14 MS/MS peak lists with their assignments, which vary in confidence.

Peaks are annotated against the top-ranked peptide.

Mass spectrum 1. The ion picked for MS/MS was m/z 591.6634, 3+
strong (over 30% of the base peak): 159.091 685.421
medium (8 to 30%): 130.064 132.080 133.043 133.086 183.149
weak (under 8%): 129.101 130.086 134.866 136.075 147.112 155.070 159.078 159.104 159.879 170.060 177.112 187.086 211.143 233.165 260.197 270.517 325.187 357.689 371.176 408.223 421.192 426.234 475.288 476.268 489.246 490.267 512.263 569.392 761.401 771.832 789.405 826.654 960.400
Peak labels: 129.101 = y1-H2O, 130.086 = y1-NH3, 133.043 = imm. C(cam), 147.112 = y1, 159.078 = internal-TG, 159.091 = imm. W, 183.149 = internal-PL-CO, 211.143 = internal-PL, 233.165 = a2, 260.197 = y2, 325.187 = internal-PIN, 371.176 = internal-IC(+57.02)P, 421.192 = b3, 426.234 = internal-PINT, 475.288 = y4, 685.421 = y6, 761.401 = a7, 789.405 = b7
Likeliest peptide: FIC(+57.02)PLTGLWPINTLK
Probability: 90%
Modifications: carbamidomethylation on C3
Share of listed intensity explained: 67%
Bond coverage: 6 of 14

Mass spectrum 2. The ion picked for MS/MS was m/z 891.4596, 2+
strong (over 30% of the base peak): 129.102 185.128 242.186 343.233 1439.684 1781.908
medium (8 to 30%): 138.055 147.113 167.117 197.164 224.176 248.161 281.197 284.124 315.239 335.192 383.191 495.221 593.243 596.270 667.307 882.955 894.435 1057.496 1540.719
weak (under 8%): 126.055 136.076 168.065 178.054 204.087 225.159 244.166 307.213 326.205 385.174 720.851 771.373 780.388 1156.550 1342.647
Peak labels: 129.102 = y1-H2O, 136.076 = imm. Y, 147.113 = y1, 185.128 = internal-LA, 224.176 = b2-H2O, 225.159 = b2-NH3, 242.186 = b2, 248.161 = y2, 284.124 = internal-PGE, 315.239 = a3, 326.205 = b3-NH3, 335.192 = y3, 343.233 = b3, 383.191 = internal-PGEV, 385.174 = internal-TPGE, 495.221 = y4, 596.270 = y5, 667.307 = y6, 780.388 = y7, 882.955 = parent-NH3^2+, 894.435 = y8, 1057.496 = y9, 1156.550 = y10, 1439.684 = y13, 1540.719 = y14, 1781.908 = parent
Likeliest peptide: KLTPGEVYNLATC(+57.02)STK
Probability: 99%
Modifications: carbamidomethylation on C13
Share of listed intensity explained: 83%
Bond coverage: 12 of 15

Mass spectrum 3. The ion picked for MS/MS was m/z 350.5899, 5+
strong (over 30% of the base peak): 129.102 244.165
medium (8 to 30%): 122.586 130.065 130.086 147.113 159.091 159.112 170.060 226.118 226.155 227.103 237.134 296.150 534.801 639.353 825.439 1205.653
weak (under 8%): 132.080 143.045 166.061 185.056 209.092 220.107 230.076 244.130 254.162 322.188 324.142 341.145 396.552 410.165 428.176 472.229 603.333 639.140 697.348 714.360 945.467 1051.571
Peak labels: 122.586 = y2^2+, 129.102 = y1-H2O, 130.086 = y1-NH3, 147.113 = y1, 159.091 = imm. W, 226.118 = b2-H2O, 226.155 = y2-H2O, 227.103 = b2-NH3, 230.076 = internal-DN, 237.134 = internal-VH, 244.130 = b2, 244.165 = y2, 254.162 = internal-RP, 341.145 = b3-NH3, 428.176 = b4-NH3, 472.229 = internal-WER, 534.801 = y8^2+, 603.333 = y9^2+, 1051.571 = y8-NH3, 1205.653 = y9
Likeliest peptide: KDNSVHWERPQKPK
Probability: 90%
Modifications: none
Share of listed intensity explained: 72%
Bond coverage: 5 of 13

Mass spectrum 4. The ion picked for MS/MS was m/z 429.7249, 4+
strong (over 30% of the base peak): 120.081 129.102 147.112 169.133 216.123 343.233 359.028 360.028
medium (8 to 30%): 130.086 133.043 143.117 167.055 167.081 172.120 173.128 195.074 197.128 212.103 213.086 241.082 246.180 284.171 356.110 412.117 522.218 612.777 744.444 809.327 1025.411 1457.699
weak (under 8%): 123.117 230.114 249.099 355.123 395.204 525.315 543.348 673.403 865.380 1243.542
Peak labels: 120.081 = imm. F, 129.102 = y1-H2O, 130.086 = y1-NH3, 147.112 = y1, 172.120 = y3^2+, 230.114 = a2, 241.082 = b2-NH3, 246.180 = y2, 343.233 = y3, 355.123 = b3-H2O, 356.110 = b3-NH3, 522.218 = b9-NH3^2+, 543.348 = y5, 809.327 = b7-NH3, 1243.542 = b11-NH3
Likeliest peptide: QEDMKGHFSISIPVK
Probability: 90%
Modifications: none
Share of listed intensity explained: 39%
Bond coverage: 4 of 14

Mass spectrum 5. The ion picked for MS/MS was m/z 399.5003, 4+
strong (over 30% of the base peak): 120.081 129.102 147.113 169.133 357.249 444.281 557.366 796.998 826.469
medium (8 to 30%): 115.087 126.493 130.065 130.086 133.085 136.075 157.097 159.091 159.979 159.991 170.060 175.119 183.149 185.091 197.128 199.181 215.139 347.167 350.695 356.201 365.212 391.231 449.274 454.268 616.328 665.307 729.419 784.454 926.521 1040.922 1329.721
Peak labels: 129.102 = b2^2+, 130.086 = y1-NH3, 147.113 = y1, 157.097 = internal-SP-CO, 169.133 = internal-PV-CO, 185.091 = internal-SP, 197.128 = internal-PV, 215.139 = internal-TI, 356.201 = b6-H2O^2+, 357.249 = y3, 365.212 = b6^2+, 444.281 = y4, 454.268 = b8-H2O^2+, 557.366 = y5, 616.328 = b5, 729.419 = b6, 826.469 = b7
Likeliest peptide: KKEETIPVIISPLK
Probability: 99%
Modifications: none
Share of listed intensity explained: 58%
Bond coverage: 8 of 13

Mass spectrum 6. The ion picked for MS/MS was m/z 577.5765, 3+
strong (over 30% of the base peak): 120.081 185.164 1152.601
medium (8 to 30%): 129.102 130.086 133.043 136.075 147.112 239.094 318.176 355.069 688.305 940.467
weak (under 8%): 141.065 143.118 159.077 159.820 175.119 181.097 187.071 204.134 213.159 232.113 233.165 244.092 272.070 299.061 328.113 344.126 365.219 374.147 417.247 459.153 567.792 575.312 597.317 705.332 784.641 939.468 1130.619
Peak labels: 120.081 = imm. F, 129.102 = y1-H2O, 130.086 = y1-NH3, 133.043 = imm. C(cam), 147.112 = y1, 159.077 = a2, 187.071 = b2, 204.134 = y2, 318.176 = y3, 344.126 = internal-PMD, 374.147 = internal-C(+57.02)VN, 417.247 = y4, 459.153 = internal-PMDD, 688.305 = y6-NH3, 705.332 = y6
Likeliest peptide: ADSPMDDFFQC(+57.02)VNGK
Probability: 90%
Modifications: carbamidomethylation on C11
Share of listed intensity explained: 51%
Bond coverage: 6 of 14

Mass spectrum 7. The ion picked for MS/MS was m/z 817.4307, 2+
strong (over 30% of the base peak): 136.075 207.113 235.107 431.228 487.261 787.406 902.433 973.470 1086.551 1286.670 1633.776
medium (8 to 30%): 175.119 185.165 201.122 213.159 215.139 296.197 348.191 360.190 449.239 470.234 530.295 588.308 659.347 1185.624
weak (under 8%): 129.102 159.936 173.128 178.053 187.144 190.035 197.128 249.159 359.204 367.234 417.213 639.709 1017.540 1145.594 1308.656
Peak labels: 136.075 = imm. Y, 173.128 = internal-TV-CO, 175.119 = y1, 185.165 = internal-VL-CO, 187.144 = internal-LT-CO, 197.128 = internal-LT-H2O, 201.122 = internal-TV, 207.113 = a2, 213.159 = internal-VL, 215.139 = internal-LT, 235.107 = b2, 348.191 = b3, 431.228 = b4-H2O, 449.239 = b4, 470.234 = y4-NH3, 487.261 = y4, 530.295 = b5-H2O, 588.308 = y5, 659.347 = y6, 787.406 = y7, 902.433 = y8, 973.470 = y9, 1086.551 = y10, 1185.624 = y11, 1286.670 = y12
Likeliest peptide: AYLTVLADQATPTNR
Probability: 99%
Modifications: none
Share of listed intensity explained: 86%
Bond coverage: 11 of 14

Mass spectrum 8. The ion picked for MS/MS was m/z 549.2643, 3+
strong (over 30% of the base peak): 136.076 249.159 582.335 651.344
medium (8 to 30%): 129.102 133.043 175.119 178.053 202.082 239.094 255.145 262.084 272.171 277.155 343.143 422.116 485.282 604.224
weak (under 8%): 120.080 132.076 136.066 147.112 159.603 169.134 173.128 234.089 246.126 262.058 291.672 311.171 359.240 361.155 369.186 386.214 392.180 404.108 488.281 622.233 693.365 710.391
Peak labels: 133.043 = a1, 175.119 = y1, 202.082 = internal-SN, 234.089 = a2, 255.145 = y2-NH3, 262.084 = b2, 272.171 = y2, 291.672 = y5^2+, 311.171 = internal-PVN, 343.143 = internal-C(+57.02)IS-H2O, 361.155 = internal-C(+57.02)IS, 369.186 = y3-NH3, 386.214 = y3, 404.108 = b3-H2O, 422.116 = b3, 485.282 = y4, 582.335 = y5, 604.224 = b5-H2O, 622.233 = b5, 693.365 = y6-NH3, 710.391 = y6
Likeliest peptide: C(+57.02)TC(+57.02)ISISNQPVNPR
Probability: 99%
Modifications: carbamidomethylation on C1 and carbamidomethylation on C3
Share of listed intensity explained: 51%
Bond coverage: 9 of 13

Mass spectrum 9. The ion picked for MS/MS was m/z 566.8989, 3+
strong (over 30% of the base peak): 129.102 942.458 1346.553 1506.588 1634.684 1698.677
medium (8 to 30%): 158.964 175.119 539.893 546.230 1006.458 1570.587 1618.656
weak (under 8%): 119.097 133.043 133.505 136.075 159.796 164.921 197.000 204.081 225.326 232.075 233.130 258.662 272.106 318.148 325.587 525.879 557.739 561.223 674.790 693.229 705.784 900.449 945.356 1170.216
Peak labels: 133.043 = imm. C(cam), 175.119 = y1, 272.106 = b2-NH3, 561.223 = parent-NH3^3+, 693.229 = b5, 705.784 = y11^2+, 942.458 = y8-CH4SO, 1006.458 = y8, 1346.553 = y11-CH4SO, 1506.588 = y12-CH4SO, 1570.587 = y12, 1698.677 = parent
Likeliest peptide: KC(+57.02)C(+57.02)EDGMRENPM(+15.99)R
Probability: 60%
Also possible: KC(+57.02)C(+57.02)EDGM(+15.99)RENPMR (confidence 30%)

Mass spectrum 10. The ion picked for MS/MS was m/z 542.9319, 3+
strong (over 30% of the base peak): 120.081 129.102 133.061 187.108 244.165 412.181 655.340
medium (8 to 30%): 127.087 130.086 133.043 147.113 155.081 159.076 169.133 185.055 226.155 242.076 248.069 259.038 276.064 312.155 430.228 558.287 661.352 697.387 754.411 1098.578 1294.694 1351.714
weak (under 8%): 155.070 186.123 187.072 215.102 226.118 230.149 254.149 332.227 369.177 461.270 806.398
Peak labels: 127.087 = internal-GP-CO, 129.102 = y1-H2O, 130.086 = y1-NH3, 133.043 = imm. C(cam), 147.113 = y1, 155.081 = internal-GP, 159.076 = internal-GE-CO, 187.072 = internal-GE, 187.108 = y3^2+, 215.102 = internal-VD, 226.118 = internal-PGA, 226.155 = y2-H2O, 230.149 = internal-TK, 244.165 = y2, 248.069 = a2, 254.149 = internal-GPV, 276.064 = b2, 312.155 = internal-PVD, 369.177 = internal-GPVD, 412.181 = internal-PGAGE, 430.228 = y4, 558.287 = y6, 655.340 = y7, 754.411 = y8, 1098.578 = y11, 1294.694 = y13, 1351.714 = y14
Likeliest peptide: DC(+57.02)GPVDTKVPGAGEPK
Probability: 99%
Modifications: carbamidomethylation on C2
Share of listed intensity explained: 72%
Bond coverage: 10 of 15

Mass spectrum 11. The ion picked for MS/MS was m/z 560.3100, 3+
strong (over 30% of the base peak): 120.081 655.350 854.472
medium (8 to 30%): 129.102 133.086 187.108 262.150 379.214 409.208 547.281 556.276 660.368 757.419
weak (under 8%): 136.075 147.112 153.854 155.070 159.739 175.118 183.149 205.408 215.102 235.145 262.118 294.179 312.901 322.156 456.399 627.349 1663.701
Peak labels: 120.081 = imm. F, 175.118 = y1, 187.108 = internal-VD-CO, 215.102 = internal-VD, 262.150 = y2, 294.179 = internal-PPV, 379.214 = y7^2+, 409.208 = internal-PPVD, 547.281 = y5, 556.276 = internal-PPVDF, 660.368 = y6, 757.419 = y7, 854.472 = y8
Likeliest peptide: GLPPVDFVPPIGVESR
Probability: 90%
Modifications: none
Share of listed intensity explained: 69%
Bond coverage: 6 of 15

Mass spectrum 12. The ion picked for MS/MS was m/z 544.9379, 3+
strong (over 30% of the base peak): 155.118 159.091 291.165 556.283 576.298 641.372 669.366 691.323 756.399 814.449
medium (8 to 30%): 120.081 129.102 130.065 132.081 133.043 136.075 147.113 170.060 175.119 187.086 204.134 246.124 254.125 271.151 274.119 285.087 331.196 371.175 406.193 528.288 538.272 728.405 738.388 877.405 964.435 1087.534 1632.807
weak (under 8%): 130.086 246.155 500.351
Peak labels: 129.102 = y1-H2O, 130.086 = y1-NH3, 147.113 = y1, 159.091 = imm. W, 204.134 = y2, 246.124 = internal-SW-CO, 254.125 = b2-NH3, 271.151 = b2, 274.119 = internal-SW, 291.165 = y3, 406.193 = y4, 528.288 = a5, 538.272 = b5-H2O, 556.283 = b5, 576.298 = y6, 641.372 = a6, 669.366 = b6, 691.323 = y7, 728.405 = a7, 738.388 = b7-H2O, 756.399 = b7, 877.405 = y8, 964.435 = y9
Likeliest peptide: NRPTSISWDGLDSGK
Probability: 99%
Modifications: none
Share of listed intensity explained: 71%
Bond coverage: 10 of 14

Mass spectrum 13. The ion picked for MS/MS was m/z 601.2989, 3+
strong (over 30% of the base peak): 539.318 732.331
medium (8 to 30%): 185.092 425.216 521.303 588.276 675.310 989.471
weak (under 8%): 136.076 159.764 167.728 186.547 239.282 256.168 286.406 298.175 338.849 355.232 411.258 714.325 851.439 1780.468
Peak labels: 521.303 = b5-H2O, 539.318 = b5, 732.331 = y13^2+
Likeliest peptide: (-17.03)-QVKSLAESIDDALNC(+57.02)R
Probability: 45%

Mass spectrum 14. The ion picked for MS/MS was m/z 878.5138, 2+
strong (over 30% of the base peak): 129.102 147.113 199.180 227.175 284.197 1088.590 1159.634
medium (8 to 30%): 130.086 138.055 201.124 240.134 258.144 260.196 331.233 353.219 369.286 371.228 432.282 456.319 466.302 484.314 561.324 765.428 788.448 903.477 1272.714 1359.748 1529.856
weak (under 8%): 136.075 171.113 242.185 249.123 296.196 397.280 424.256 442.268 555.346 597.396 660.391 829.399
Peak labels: 129.102 = y1-H2O, 130.086 = y1-NH3, 147.113 = y1, 171.113 = internal-LG, 199.180 = a2, 201.124 = internal-LS, 227.175 = b2, 240.134 = internal-GLS-H2O, 242.185 = y2-H2O, 258.144 = internal-GLS, 260.196 = y2, 284.197 = b3, 331.233 = y3, 369.286 = a4, 371.228 = internal-LGLS, 397.280 = b4, 432.282 = y4, 456.319 = a5, 466.302 = b5-H2O, 484.314 = b5, 561.324 = y5, 597.396 = b6, 660.391 = y6, 765.428 = y15^2+, 788.448 = y7, 903.477 = y8, 1088.590 = y10, 1159.634 = y11, 1272.714 = y12, 1359.748 = y13, 1529.856 = y15
Likeliest peptide: LLGLSLAGKDQVETALK
Probability: 99%
Modifications: none
Share of listed intensity explained: 90%
Bond coverage: 14 of 16

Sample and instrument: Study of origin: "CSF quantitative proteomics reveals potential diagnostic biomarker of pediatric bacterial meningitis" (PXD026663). Sample species: Homo sapiens. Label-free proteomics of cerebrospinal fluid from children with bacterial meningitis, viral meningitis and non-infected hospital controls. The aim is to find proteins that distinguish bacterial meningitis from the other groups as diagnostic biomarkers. The sample was digested using trypsin. Measured on Q Exactive. Processing: isotope clusters collapsed and converted to charge 1; other peaks left as measured.